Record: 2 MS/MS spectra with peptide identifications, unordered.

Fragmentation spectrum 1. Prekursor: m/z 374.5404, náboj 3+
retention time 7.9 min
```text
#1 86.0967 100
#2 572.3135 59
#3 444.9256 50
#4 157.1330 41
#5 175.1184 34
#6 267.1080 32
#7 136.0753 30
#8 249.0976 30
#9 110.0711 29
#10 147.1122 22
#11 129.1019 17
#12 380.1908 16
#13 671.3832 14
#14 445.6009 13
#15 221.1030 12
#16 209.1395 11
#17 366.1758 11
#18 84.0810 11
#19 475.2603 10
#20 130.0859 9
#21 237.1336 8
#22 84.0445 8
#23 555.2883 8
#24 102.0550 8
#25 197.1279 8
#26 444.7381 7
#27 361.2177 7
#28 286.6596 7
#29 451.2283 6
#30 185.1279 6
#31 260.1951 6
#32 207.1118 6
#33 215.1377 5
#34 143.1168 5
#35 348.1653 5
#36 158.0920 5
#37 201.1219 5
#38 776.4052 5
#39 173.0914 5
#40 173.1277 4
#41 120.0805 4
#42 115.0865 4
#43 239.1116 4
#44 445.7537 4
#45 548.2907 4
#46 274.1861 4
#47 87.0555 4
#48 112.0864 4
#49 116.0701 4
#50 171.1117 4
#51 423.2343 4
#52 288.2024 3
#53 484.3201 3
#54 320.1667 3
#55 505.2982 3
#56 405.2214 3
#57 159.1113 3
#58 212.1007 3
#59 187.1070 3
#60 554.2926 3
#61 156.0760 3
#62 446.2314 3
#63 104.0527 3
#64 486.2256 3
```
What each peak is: y_1 (175.12), y_2 (274.19), y_3 (361.22), y_4 (475.26), y_5 (572.31), y_5 2+ (286.66), y_6 (671.38), b_2 (185.13), b_4 (451.23), y_1-NH3 (158.09), y_5-NH3 (555.29), a_2 (157.13), a_4 (423.23), int(SV-CO) (159.11), int(SV) (187.11), int(VP) (197.13), int(HV-CO) (209.14), int(PN) (212.10), int(HV) (237.13), int(EH-CO) (239.11), int(EH-H2O) (249.10), int(EH) (267.11), int(EHV-H2O) (348.17), int(EHV) (366.18), int(LEH) (380.19), imm(E-H2O) (84.04), imm(L/I) (86.10), imm(N) (87.06), imm(E) (102.06), imm(H) (110.07), imm(R-NH3) (112.09)
ID: ALEHVPNSVR
Confidence: 99%
Other candidates: none in contention
Formula: C48H80N16O15; Precursor mass error: +0.4 ppm; Share of listed intensity explained: 65%; Bond coverage: 7 of 9

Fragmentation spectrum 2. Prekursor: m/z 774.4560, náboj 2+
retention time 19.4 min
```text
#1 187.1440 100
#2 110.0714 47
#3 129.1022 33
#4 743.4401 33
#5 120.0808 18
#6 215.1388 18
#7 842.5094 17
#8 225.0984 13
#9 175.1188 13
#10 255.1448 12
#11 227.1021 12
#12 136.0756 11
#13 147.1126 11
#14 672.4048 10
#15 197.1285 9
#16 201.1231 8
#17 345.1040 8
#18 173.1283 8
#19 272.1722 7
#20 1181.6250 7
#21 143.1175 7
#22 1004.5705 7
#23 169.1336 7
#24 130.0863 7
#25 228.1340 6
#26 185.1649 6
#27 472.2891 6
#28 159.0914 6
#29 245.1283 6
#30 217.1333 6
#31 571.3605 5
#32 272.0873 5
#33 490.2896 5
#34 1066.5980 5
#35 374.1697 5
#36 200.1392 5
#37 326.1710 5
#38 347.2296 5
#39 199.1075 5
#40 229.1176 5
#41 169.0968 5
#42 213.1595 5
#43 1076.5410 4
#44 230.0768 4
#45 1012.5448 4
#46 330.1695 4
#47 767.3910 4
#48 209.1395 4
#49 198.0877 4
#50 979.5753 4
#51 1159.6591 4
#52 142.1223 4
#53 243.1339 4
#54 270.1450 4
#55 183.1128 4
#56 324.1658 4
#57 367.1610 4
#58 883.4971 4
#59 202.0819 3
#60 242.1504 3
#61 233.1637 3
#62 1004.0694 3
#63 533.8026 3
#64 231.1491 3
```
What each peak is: y_1 (147.11), y_3 (347.23), y_10 (1159.66), y_1-H2O (129.10), y_1-NH3 (130.09), imm(F) (120.08)
ID: KFLETVELQISLK
Confidence: 90%
Other candidates: none in contention
Formula: C72H122N16O21; Precursor mass error: +0.3 ppm; Share of listed intensity explained: 13%; Bond coverage: 3 of 12

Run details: Source organism: Homo sapiens. Anti-Flag magnetic bead IP from NETN lysate of MDA-MB-231 Flag-NUSAP1 cells (MG132 10 µM, 6 h); SDS-PAGE, in-gel trypsin digestion; nanoLC (EASY-nLC 1000) coupled to Q Exactive Plus; Proteome Discoverer. Conditions of this sample: strain: MDA-MB-231; material: cell lysate; genotype: stable Flag-NUSAP1 expression; health: triple-negative breast cancer; treatment: MG132; dose: 10 µM; time: 6 h; extract: anti-Flag immunoprecipitation. The proteins underwent trypsin digestion. Peptides were fragmented with HCD.